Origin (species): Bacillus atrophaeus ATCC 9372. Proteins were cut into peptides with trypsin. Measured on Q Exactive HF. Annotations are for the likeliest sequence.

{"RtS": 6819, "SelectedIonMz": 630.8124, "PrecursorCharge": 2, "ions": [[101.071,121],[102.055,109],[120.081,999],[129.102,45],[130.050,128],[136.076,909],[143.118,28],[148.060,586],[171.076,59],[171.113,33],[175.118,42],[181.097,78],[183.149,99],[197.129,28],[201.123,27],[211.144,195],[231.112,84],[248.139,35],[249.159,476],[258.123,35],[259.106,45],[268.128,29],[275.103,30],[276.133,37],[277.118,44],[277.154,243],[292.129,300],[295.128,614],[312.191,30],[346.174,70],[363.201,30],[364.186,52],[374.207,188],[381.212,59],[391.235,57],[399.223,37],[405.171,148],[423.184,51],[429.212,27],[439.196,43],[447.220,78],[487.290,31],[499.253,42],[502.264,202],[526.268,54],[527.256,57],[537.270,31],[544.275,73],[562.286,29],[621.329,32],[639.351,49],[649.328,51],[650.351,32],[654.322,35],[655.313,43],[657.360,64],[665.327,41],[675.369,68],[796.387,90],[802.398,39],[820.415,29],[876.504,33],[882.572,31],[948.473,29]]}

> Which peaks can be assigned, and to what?
101.071 [imm. Q], 102.055 [imm. E], 120.081 [imm. F], 130.050 [y1-18], 136.076 [imm. Y], 148.060 [y1], 183.149 [int. PL-28], 201.123 [int. LS], 211.144 [int. PL], 248.139 [int. QF-28], 249.159 [a2], 276.133 [int. QF], 277.118 [y2-18], 277.154 [b2], 292.129 [int. YQ], 295.128 [y2], 312.191 [int. TPL], 346.174 [b3-18], 364.186 [b3], 374.207 [int. PLY], 399.223 [int. LSTP], 423.184 [y3], 439.196 [int. YQF], 447.220 [b4-18], 502.264 [int. PLYQ], 544.275 [b5-18], 562.286 [b5], 649.328 [int. PLYQF], 657.360 [b6-18], 675.369 [b6], 796.387 [y6], 820.415 [b7-18], 948.473 [b8-18]

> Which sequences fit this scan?
YLSTPLYQFE (confidence 0.99)

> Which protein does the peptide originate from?
Cysteine synthase (BATR1942_18975, A0ABN3ZKM5), residues 299 to 308.

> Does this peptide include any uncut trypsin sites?
No missed sites.